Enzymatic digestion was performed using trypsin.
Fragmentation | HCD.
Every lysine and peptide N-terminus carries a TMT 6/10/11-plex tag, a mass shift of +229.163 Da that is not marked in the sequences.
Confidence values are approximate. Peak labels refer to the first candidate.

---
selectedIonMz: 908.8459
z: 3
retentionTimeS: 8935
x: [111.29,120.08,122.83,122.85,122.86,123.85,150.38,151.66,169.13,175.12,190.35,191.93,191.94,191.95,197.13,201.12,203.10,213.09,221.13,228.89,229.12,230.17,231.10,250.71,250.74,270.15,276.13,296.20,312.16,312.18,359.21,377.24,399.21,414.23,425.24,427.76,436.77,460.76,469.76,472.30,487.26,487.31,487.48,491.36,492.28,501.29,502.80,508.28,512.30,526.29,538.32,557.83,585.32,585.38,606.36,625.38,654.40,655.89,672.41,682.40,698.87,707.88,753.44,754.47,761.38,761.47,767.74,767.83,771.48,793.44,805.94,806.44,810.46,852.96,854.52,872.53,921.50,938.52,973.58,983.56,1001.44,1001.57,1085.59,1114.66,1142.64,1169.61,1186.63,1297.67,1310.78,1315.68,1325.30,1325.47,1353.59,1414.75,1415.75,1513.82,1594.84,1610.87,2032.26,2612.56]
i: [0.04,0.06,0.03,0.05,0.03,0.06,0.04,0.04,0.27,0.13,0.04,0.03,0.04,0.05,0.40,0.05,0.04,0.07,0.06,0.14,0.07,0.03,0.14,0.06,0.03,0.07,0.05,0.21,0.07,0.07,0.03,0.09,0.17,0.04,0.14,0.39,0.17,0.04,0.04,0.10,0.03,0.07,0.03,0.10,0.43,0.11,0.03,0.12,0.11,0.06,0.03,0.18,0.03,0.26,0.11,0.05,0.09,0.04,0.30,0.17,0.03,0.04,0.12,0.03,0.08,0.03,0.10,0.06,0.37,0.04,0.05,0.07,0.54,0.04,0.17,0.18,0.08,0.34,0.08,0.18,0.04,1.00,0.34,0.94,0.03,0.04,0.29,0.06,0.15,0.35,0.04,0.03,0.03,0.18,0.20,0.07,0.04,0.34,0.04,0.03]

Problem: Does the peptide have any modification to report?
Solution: No, none.

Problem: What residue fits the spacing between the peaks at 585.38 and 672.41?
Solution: The gap comes to 87.03. The residue that fits is serine (S), residue mass 87.03.

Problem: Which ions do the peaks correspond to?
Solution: 175.12 -> y1, 312.18 -> y2, 399.21 -> y3, 512.30 -> y4, 625.38 -> y5, 682.40 -> y6, 753.44 -> y7, 810.46 -> y8, 938.52 -> y9, 469.76 -> y9++, 1085.59 -> y10, 1186.63 -> y11, 1315.68 -> y12, 1414.75 -> y13, 707.88 -> y13++, 1513.82 -> y14, 1610.87 -> y15, 805.94 -> y15++, 359.21 -> b1, 472.30 -> b2, 585.38 -> b3, 672.41 -> b4, 771.48 -> b5, 872.53 -> b6, 1001.57 -> b7, 1114.66 -> b8, 1310.78 -> b10, 793.44 -> y8-NH3, 921.50 -> y9-NH3, 460.76 -> y9-H2O++, 1169.61 -> y11-NH3, 1297.67 -> y12-H2O, 698.87 -> y13-H2O++, 654.40 -> b4-H2O, 854.52 -> b6-H2O, 983.56 -> b7-H2O, 973.58 -> a7, 169.13 -> internal PV-CO, 197.13 -> internal PV, 201.12 -> internal LS, 203.10 -> internal TE-CO, 213.09 -> internal TE-H2O, 229.12 -> internal VE, 231.10 -> internal TE, 276.13 -> internal FQ, 296.20 -> internal PVV, 425.24 -> internal PVVE, 526.29 -> internal PVVET, 120.08 -> F immonium, 230.17 -> tag ion, 806.44 -> y15++ M+1, 1415.75 -> y13 M+1

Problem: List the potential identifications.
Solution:
#1 ELLSVTELPVVETFQGAGIISHR - 0.99

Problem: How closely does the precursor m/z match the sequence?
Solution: The mass error is +3.6 ppm, as the calculated m/z is 908.8426.

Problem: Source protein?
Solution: Acetolactate synthase AlsS (CYJ91_14105, A0AAP8IYS6), residues 228 to 250 (other genes whose proteins hold it: 1).

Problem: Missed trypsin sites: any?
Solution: No missed cleavages.

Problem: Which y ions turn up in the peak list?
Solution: y1, y2, y3, y4, y5, y6, y7, y8, y9, y10, y11, y12, y13, y14 and y15.